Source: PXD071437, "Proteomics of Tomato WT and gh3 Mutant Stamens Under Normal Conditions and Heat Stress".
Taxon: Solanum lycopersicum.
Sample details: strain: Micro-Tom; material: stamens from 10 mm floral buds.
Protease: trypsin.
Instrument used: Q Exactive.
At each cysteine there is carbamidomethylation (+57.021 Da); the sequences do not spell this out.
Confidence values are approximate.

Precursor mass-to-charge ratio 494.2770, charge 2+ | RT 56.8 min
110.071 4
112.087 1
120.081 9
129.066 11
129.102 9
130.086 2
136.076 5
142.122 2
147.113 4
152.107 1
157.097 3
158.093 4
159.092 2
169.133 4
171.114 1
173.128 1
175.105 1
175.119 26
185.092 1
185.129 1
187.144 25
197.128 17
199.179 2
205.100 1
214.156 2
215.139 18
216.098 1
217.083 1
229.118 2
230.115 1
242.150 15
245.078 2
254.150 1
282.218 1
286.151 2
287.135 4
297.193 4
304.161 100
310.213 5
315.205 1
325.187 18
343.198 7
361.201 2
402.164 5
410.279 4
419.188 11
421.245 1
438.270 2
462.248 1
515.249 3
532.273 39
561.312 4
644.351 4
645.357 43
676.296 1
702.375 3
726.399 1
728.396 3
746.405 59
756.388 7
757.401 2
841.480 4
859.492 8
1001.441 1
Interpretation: GALTIIDER - 0.99
Modified residues: none
Mass error: -0.2 ppm
Explained intensity: 82%
Cleavages seen: 7 of 8
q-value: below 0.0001
Peak annotations: 304.161: y2, 746.405: y6, 645.357: y5, 532.273: y4, 175.119: y1, 187.144: int LT-CO, 325.187: b4-H2O, 215.139: int LT, 197.128: int LT-H2O, 242.150: b3, 129.066: b2, 419.188: y3, 859.492: y7, 343.198: b4, 402.164: y3-NH3, 287.135: y2-NH3, 158.093: y1-NH3, 841.480: y7-H2O, 728.396: y6-H2O, 515.249: y4-NH3, 245.078: int DE, 286.151: y2-H2O, 438.270: b5-H2O, 214.156: a3, 229.118: int ID, 421.245: y7-H2O++, 112.087: immonium R-NH3, 185.129: int AL, 315.205: a4, 217.083: int DE-CO